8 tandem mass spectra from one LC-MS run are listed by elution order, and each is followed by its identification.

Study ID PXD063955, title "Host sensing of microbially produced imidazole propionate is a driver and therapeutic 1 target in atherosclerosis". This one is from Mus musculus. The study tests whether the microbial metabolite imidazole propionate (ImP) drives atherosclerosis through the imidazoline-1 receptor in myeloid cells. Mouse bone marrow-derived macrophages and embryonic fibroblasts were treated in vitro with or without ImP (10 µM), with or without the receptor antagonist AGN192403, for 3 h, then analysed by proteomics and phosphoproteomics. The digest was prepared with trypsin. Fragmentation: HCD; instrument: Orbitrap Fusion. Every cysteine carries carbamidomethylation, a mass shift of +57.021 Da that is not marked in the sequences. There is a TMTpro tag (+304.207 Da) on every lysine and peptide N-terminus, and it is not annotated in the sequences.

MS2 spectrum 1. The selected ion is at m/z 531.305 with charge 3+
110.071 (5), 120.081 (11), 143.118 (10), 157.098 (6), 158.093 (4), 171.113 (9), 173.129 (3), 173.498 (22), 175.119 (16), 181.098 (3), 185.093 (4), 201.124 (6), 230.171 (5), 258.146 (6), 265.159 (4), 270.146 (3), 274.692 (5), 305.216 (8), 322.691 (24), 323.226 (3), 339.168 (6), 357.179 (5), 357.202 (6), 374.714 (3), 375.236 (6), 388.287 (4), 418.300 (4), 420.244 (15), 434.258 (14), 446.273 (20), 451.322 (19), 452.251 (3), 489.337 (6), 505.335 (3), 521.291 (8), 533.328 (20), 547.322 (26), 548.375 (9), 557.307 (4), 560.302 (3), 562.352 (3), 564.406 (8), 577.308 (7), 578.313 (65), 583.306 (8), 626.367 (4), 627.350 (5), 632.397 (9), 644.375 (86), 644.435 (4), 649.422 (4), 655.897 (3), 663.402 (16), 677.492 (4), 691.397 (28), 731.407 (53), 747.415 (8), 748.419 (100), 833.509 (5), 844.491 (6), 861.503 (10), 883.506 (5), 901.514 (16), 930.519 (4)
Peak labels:
internal-GL-CO: 143.118
internal-SP-CO: 157.098
y1-NH3: 158.093
internal-GL: 171.113
internal-LS-CO: 173.129
y1: 175.119
internal-SP: 185.093
internal-LS: 201.124
internal-GLS: 258.146
y5-H2O²⁺: 265.159
internal-PTA: 270.146
intact tag: 305.216
y6²⁺: 322.691
internal-SPTA: 357.179
y7-H2O²⁺: 357.202
y3: 375.236
b1: 420.244
y4: 446.273
b2: 521.291
y5: 547.322
b3-H2O: 560.302
b3: 578.313
y6-H2O: 626.367
y6-NH3: 627.350
y6: 644.375
a4: 663.402
b4: 691.397
y7: 731.407
b5: 748.419
a6: 833.509
y8: 844.491
b6: 861.503
y9-H2O: 883.506
y9: 901.514
b7-H2O: 930.519
What it could be:
1. DTGLGLSPTASLR: 0.99
PTMs: only the fixed ones; Monoisotopic mass: 1590.8902 Da; Share of listed intensity explained: 74%; Backbone bonds with an ion: 11 of 12

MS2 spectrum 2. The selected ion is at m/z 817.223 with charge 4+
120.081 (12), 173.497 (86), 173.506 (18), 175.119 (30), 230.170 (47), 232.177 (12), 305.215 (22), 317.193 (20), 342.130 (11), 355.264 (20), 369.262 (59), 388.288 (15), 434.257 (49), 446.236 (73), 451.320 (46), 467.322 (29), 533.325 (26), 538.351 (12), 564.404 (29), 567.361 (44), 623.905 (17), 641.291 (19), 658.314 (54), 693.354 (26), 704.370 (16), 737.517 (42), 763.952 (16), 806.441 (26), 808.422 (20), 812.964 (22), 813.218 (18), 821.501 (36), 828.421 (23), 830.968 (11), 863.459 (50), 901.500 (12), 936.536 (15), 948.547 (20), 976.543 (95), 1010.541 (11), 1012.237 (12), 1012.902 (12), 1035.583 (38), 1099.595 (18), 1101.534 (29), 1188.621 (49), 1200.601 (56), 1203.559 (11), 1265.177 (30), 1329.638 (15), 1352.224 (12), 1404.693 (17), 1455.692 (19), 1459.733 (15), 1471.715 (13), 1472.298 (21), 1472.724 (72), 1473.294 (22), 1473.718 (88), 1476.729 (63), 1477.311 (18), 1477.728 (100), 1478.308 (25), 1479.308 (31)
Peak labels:
intact tag: 305.215
b1²⁺: 369.262
y1: 451.320
b3²⁺: 467.322
y2: 564.404
b5²⁺: 567.361
b6²⁺: 623.905
b1: 737.517
precursor-NH3⁴⁺: 812.964
precursor-NH3⁴⁺ 13C: 813.218
y4: 821.501
y8²⁺: 830.968
b15³⁺: 901.500
y5: 936.536
y11²⁺: 1010.541
y6: 1099.595
y16²⁺: 1265.177
What it could be:
1. KPVAELTEEEKYDQELK: 0.99
PTMs: only the fixed ones; Monoisotopic mass: 3264.8600 Da; Share of listed intensity explained: 23%; Backbone bonds with an ion: 10 of 16
Further peaks fit a co-eluting peptide: EVCLGIPDEAAR (2+, m/z 817.43): y1 175.119, y3 317.193, y4 446.236, b2 533.325, y6 658.314, b3 693.354, b4 806.441, y8 828.421, b5 863.459, b6 976.543, y10 1101.534, b8 1188.621, y11 1200.601, b11 1459.733

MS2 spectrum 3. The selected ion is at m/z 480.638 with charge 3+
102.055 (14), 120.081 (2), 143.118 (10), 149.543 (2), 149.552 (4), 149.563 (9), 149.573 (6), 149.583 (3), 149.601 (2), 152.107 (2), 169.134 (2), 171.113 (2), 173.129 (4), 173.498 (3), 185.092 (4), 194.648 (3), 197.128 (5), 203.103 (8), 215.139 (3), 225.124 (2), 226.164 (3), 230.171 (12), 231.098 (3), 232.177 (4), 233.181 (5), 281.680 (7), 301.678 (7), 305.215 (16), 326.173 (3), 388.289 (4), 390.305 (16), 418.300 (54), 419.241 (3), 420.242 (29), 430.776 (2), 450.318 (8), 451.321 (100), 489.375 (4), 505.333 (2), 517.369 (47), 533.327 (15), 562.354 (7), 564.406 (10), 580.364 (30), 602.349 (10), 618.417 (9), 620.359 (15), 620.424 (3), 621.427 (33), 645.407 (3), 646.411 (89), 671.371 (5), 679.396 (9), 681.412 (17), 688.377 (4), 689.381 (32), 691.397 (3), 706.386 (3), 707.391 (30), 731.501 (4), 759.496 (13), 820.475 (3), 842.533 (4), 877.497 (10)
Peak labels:
immonium E: 102.055
internal-LT-H2O: 197.128
internal-TE-CO: 203.103
internal-LT: 215.139
y1²⁺: 226.164
internal-TE: 231.098
y2-H2O²⁺: 281.680
intact tag: 305.215
a1: 390.305
b1: 418.300
y1: 451.321
a2: 489.375
b2: 517.369
y2-H2O: 562.354
y2: 580.364
a3: 618.417
b3: 646.411
y3: 681.412
a4: 731.501
b4: 759.496
b5-H2O: 842.533
What it could be:
1. LVELTEK: 0.98
PTMs: only the fixed ones; Monoisotopic mass: 1438.8892 Da; Share of listed intensity explained: 58%; Backbone bonds with an ion: 6 of 6

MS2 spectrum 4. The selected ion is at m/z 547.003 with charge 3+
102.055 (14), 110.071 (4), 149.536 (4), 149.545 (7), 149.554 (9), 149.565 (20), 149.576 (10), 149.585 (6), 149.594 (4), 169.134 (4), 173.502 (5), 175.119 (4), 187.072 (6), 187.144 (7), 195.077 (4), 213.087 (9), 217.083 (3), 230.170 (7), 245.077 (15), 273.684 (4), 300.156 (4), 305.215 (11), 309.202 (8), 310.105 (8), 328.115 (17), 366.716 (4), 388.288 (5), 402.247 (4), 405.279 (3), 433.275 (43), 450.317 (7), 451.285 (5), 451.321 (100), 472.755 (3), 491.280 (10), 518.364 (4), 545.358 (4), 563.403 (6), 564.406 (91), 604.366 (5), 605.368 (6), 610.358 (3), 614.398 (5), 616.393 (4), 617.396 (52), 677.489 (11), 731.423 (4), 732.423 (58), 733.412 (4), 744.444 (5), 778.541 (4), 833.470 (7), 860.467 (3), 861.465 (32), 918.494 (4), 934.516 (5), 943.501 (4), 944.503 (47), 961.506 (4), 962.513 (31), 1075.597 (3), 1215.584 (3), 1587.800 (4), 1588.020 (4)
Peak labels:
immonium E: 102.055
internal-AD: 187.072
internal-DE-CO: 217.083
internal-DE: 245.077
internal-LAD: 300.156
intact tag: 305.215
a1: 405.279
b1: 433.275
y1: 451.321
a2: 518.364
y2: 564.406
b3: 617.396
y3: 677.489
b4: 732.423
y4: 778.541
a5: 833.470
b5: 861.465
a6: 934.516
b6-H2O: 944.503
b6: 962.513
b7: 1075.597
What it could be:
1. QLADETLLK: 0.99
PTMs: only the fixed ones; Monoisotopic mass: 1637.9849 Da; Share of listed intensity explained: 68%; Backbone bonds with an ion: 7 of 8
Further peaks fit a co-eluting peptide: EGIECEVINLR (3+, m/z 545.96): y1 175.119, y3 402.247, b2 491.280, b3 604.366, y5 614.398, b4 733.412

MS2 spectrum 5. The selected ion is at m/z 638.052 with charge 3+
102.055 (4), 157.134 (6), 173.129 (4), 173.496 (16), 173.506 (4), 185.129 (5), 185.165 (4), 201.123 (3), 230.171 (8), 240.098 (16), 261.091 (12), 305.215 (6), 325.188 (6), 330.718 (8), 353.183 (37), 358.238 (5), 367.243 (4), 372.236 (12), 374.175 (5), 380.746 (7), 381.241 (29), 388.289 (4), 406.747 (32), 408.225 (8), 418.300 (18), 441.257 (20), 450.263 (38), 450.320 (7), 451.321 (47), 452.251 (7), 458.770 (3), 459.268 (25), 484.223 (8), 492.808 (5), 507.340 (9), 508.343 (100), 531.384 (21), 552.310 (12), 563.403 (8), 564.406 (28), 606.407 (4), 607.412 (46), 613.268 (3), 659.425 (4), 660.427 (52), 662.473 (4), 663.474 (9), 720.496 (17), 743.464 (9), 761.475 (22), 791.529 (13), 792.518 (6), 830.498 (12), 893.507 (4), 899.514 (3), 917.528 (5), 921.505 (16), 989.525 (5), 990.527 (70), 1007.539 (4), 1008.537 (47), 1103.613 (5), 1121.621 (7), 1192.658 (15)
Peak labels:
immonium E: 102.055
internal-IA-CO: 157.134
internal-SI-CO: 173.129
internal-IA: 185.129
internal-SI: 201.123
intact tag: 305.215
b1: 418.300
y1: 451.321
y2: 508.343
b2: 531.384
y3: 607.412
b3: 660.427
y4: 720.496
b4-H2O: 743.464
b4: 761.475
y5: 791.529
a5: 893.507
b5: 921.505
b6-H2O: 990.527
b6: 1008.537
b7-H2O: 1103.613
b7: 1121.621
b8: 1192.658
What it could be:
1. LLETCSIALVGK: 0.99
PTMs: only the fixed ones; Monoisotopic mass: 1911.1360 Da; Share of listed intensity explained: 55%; Backbone bonds with an ion: 11 of 11

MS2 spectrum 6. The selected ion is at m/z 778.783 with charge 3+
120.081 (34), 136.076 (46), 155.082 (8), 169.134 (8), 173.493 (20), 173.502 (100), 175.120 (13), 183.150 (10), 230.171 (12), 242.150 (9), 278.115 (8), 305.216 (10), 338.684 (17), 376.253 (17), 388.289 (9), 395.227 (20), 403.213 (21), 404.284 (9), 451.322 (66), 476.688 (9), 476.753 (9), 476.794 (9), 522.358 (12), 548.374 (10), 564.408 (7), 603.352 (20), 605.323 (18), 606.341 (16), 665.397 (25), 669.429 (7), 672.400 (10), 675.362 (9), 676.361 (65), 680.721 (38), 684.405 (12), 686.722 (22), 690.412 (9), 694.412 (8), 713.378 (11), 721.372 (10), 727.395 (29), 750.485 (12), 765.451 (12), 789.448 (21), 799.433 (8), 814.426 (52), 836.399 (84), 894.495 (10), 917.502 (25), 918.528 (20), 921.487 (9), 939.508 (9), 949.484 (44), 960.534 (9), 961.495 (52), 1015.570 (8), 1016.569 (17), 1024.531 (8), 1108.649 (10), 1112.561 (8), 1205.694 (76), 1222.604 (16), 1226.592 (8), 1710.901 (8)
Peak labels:
y1: 175.120
internal-GAL: 242.150
intact tag: 305.216
y11²⁺: 603.352
b4: 605.323
b5: 676.361
y6: 684.405
b6: 789.448
y7: 799.433
b7: 917.502
b8: 1016.569
y10: 1108.649
y11: 1205.694
What it could be:
1. GGEGALQVLPPLVDVIPEAR: 0.99
PTMs: only the fixed ones; Monoisotopic mass: 2333.3279 Da; Share of listed intensity explained: 23%; Backbone bonds with an ion: 10 of 19

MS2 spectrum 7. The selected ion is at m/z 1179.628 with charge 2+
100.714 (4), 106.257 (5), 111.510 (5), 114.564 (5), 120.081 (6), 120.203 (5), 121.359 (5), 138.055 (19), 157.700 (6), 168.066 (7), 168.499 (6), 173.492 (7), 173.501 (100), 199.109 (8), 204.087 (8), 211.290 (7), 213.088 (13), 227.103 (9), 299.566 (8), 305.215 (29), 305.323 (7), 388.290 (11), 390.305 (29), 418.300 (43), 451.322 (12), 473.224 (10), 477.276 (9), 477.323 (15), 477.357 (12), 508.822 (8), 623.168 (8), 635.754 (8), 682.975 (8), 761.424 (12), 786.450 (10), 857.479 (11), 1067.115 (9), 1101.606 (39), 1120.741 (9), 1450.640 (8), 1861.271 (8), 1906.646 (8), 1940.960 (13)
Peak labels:
immonium F: 120.081
intact tag: 305.215
a1: 390.305
b1: 418.300
b4: 761.424
y8: 786.450
y9: 857.479
y11: 1101.606
y18: 1940.960
What it could be:
1. LPMDYYGIPFAAPTALASR: 0.90
PTMs: only the fixed ones; Monoisotopic mass: 2357.2414 Da; Share of listed intensity explained: 34%; Backbone bonds with an ion: 5 of 18

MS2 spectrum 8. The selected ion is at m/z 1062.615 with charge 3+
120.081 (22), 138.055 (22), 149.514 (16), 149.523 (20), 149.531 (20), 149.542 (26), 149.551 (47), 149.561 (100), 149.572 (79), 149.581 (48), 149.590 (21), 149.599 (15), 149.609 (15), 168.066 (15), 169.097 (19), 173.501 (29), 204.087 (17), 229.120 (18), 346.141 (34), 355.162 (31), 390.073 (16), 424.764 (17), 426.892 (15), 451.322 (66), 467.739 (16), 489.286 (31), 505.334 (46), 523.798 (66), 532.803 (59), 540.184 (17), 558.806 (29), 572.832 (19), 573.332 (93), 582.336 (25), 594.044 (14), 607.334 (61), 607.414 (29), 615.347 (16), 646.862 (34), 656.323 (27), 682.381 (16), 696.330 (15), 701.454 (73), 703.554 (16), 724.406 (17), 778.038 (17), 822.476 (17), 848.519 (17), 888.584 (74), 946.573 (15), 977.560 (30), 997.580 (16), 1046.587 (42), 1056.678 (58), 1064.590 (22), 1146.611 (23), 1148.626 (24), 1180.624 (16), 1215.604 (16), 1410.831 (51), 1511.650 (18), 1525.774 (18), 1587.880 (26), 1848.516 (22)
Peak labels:
immonium F: 120.081
internal-PEQ: 355.162
y1: 451.322
b2: 505.334
y3: 607.414
b4: 701.454
b5: 848.519
y6: 888.584
b6: 977.560
b7-H2O: 1046.587
y8: 1056.678
b7: 1064.590
y11: 1410.831
What it could be:
1. TVPVFESVEASVLLPEQPAPALGVK: 0.90
PTMs: only the fixed ones; Monoisotopic mass: 3184.8244 Da; Share of listed intensity explained: 29%; Backbone bonds with an ion: 10 of 24